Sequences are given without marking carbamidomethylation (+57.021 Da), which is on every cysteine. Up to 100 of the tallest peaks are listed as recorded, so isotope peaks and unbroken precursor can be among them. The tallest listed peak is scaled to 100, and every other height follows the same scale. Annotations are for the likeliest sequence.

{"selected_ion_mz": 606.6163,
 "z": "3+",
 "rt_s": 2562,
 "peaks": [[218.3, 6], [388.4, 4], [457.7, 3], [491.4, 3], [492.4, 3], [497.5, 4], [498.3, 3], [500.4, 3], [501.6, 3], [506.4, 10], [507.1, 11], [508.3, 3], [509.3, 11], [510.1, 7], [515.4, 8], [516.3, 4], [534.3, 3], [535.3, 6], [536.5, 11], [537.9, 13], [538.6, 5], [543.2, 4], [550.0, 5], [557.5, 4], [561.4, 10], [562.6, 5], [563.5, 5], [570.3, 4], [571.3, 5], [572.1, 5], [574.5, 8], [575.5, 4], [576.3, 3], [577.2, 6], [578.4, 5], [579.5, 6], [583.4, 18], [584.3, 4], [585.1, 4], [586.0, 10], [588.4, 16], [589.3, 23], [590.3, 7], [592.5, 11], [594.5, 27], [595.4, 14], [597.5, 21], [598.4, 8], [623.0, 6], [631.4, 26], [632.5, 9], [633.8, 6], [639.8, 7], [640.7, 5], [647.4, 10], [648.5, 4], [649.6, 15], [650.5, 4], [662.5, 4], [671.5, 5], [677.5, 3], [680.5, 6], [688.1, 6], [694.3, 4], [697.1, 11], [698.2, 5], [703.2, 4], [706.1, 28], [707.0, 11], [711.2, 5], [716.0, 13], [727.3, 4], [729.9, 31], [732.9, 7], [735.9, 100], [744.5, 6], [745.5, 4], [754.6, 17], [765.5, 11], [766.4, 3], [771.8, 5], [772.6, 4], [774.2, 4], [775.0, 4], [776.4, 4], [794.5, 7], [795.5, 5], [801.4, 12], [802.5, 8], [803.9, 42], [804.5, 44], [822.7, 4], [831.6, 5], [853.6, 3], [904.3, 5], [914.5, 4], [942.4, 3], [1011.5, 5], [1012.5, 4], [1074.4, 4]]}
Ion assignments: 631.4 [y6], 744.5 [y7], 801.4 [y8], 914.5 [y9], 735.9 [y16^2+], 776.4 [b8], 904.3 [b9], 509.3 [b10^2+], 1074.4 [b11], 537.9 [b11^2+], 594.5 [b12^2+], 716.0 [b15^2+], 765.5 [b16^2+], 632.5 [y6 13C], 802.5 [y8 13C]
Suggested sequence: CWGGNSGGQLGLGDAVNR, near certain
Theoretical neutral mass: 1816.8275 Da | Mass error: -0.2 ppm | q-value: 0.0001 | Taxon: Chlamydomonas reinhardtii

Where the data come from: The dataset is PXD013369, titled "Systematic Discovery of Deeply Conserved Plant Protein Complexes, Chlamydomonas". organism=Chlamydomonas reinhardtii. Protein cleavage by trypsin. Precursor fragmentation: CID. Fragment masses are of low resolution, good to about 0.5 m/z.